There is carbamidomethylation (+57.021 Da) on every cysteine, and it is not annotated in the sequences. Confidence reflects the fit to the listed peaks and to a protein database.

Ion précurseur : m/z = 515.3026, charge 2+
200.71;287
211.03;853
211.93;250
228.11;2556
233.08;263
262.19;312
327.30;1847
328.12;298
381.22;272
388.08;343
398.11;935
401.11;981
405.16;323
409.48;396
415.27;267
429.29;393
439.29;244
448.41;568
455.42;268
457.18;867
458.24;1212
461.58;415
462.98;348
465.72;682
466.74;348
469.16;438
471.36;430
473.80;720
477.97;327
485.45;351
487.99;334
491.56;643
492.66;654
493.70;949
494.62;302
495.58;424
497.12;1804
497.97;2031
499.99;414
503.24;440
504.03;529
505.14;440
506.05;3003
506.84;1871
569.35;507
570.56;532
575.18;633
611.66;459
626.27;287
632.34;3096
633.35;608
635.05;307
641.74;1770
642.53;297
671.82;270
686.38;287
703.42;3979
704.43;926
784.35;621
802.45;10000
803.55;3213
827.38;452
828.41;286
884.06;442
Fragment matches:
632.34	y_6
703.42	y_7
802.45	y_8
228.11	b_2
398.11	b_4
686.38	y_7-NH3
211.03	b_2-NH3
381.22	b_4-NH3
327.30	b_3 or y_3-H2O
506.05	precursor-H2O^2+
633.35	y_6 isotope
704.43	y_7 isotope
803.55	y_8 isotope
Suggested sequence: VQVAGTEVVK
How sure: 0.99
Not ruled out: none
Mass error: +3.9 ppm
Bonds covered: 3 of 9
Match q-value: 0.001
Observed mass: 1028.591 Da
Residues the ladder does not order: V1-Q2, G5-K10

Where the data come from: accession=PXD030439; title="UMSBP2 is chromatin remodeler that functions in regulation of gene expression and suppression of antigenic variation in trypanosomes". Source species: Trypanosoma brucei. The sample: material: cell lysate; treatment: affinity pull-down with TbUMSBP2 bait; extract: high-salt eluate, SDS-PAGE gel band, tryptic digest. Enzymatic digestion was performed using trypsin. The fragmentation method was CID, and the measurements were made on LTQ Orbitrap. Fragment m/z values are accurate only to about 0.5.